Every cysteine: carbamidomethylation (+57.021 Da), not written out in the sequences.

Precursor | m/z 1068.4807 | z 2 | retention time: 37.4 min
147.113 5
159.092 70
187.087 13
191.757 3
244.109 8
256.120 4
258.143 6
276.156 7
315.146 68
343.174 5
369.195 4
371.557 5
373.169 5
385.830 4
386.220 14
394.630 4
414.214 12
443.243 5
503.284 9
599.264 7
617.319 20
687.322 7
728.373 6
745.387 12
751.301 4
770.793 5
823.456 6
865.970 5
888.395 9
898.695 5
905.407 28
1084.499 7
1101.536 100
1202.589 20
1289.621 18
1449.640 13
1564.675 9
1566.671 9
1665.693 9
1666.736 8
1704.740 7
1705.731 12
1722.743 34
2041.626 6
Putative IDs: {"AGWVGTDCSTPVCQNGGIEK": 0.99}
Mods: only the fixed ones
Error: +2.6 ppm
Backbone bonds with an ion: 13 of 19
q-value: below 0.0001
Order taken from the database: A1-W3, G5-T6, P11-V12, G16-I18
Interpreted peaks:
mz,ion
147.11,y1 +K
276.16,y2 +E
503.28,y5 +GGI
617.32,y6 +N
745.39,y7 +Q
905.41,y8 +C
1101.54,y10 +PV
1202.59,y11 +T
1289.62,y12 +S
1449.64,y13 +C
1564.68,y14 +D
1722.74,y16 +GT
315.15,b3 +AGW
414.21,b4 +V
258.14,y2-18
888.40,y8-17
1084.50,y10-17
1704.74,y16-18
1705.73,y16-17
386.22,a4
244.11,int GW
343.17,int GWV
373.17,int VGTD
599.26,int PVCQN
159.09,immonium W

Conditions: Peptides were generated by digestion with trypsin. Precursor fragmentation: HCD.